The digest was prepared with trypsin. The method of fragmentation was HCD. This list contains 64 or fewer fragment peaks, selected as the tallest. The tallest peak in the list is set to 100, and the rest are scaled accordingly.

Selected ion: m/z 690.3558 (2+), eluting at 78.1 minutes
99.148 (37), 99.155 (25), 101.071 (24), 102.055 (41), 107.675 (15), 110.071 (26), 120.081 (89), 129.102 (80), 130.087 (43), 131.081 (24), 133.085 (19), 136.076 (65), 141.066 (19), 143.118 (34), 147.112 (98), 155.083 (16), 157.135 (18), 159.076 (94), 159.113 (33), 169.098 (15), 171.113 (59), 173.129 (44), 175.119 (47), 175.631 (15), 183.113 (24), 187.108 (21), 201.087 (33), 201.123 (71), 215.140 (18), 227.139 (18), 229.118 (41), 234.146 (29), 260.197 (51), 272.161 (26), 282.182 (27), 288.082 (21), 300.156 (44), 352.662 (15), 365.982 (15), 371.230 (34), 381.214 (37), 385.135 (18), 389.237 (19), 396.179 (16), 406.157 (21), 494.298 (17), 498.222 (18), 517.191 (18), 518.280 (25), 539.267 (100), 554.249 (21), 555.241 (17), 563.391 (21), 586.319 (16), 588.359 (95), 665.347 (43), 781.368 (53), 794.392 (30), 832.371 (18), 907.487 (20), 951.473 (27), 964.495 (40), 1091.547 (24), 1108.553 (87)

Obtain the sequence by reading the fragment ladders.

The 2+ precursor at m/z 690.3558 corresponds to a neutral mass of 1378.697 Da.

y ions: C-terminus first, starting mass water plus a proton (19.018):
y1 147.112: +128.094 = K
y2 260.197: +113.085 = L/I
y3 389.237: +129.040 = E
y4 518.280: +129.043 = E
y5 665.347: +147.067 = F
y6 794.392: +129.045 = E
y7 907.487: +113.095 = L/I
y8 964.495: +57.008 = G
y10 1108.553: +144.058 = a gap that could be G + S
Between the last y ion and the whole peptide (MH+): 271.15 = an unread stretch

b ladder (N-terminus first), start = proton (1.007):
b2 159.076: +158.069 = a gap that could be A + S, or G + T
b3 272.161: +113.085 = L/I
b 586.319: +314.158 = a gap that could be K + W

Sequence with mass gaps: [158.069 Da]L[144.058 Da]GLEFEELK. Mass does not tell L from I, so L stands for either.

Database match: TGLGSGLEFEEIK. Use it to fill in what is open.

- TG: calculated 158.069, observed 158.069
- GS: calculated 144.053, observed 144.058
Whole peptide: calculated 1378.698 Da, measured 1378.697.

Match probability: 0.99
Fragment assignments: 147.112 y1 | 260.197 y2 | 389.237 y3 | 518.280 y4 | 665.347 y5 | 794.392 y6 | 907.487 y7 | 964.495 y8 | 1108.553 y10 | 159.076 b2 | 272.161 b3 | 586.319 b7 | 129.102 y1-H2O | 130.087 y1-NH3 | 371.230 y3-H2O | 141.066 b2-H2O | 131.081 a2 | 300.156 int GLE | 102.055 immonium E | 120.081 immonium F